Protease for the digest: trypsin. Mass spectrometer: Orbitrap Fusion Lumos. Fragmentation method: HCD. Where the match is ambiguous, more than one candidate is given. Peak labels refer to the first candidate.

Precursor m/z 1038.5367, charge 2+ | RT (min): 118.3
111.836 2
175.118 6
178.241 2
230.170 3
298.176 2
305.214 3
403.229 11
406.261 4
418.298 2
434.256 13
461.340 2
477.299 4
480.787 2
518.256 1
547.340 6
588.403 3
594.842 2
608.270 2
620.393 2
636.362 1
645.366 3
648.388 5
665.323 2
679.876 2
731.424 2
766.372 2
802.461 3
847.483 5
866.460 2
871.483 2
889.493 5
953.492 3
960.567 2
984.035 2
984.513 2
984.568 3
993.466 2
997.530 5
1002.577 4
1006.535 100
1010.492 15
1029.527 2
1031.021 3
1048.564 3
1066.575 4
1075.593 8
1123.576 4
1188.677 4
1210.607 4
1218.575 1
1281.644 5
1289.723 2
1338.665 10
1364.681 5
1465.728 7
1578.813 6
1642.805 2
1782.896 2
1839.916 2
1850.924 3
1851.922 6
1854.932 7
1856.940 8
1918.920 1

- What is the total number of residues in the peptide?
  Residues: 15.

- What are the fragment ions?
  [(175.118, "y1"), (403.229, "y3"), (518.256, "y4"), (665.323, "y5"), (766.372, "y6"), (1010.492, "y8"), (1123.576, "y9"), (1210.607, "y10"), (1281.644, "y11"), (1642.805, "y14"), (434.256, "b1"), (547.340, "b2"), (648.388, "b3"), (866.460, "b5"), (953.492, "b6"), (1066.575, "b7"), (993.466, "y8-NH3"), (1364.681, "y12-CH4SO"), (1465.728, "y13-CH4SO"), (1578.813, "y14-CH4SO"), (731.424, "b4-CH4SO"), (802.461, "b5-CH4SO"), (889.493, "b6-CH4SO"), (1002.577, "b7-CH4SO"), (1048.564, "b7-H2O"), (406.261, "a1"), (620.393, "a3"), (1006.535, "parent-CH4SO^2"), (1029.527, "parent-H2O^2"), (298.176, "int(SLP)"), (608.270, "int(PFTFD)"), (305.214, "whole tag")]

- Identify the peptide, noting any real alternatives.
  [TMTpro]-ELTM[Oxidation]ASLPFTFDVER
Probability: 99%
Next best: nothing close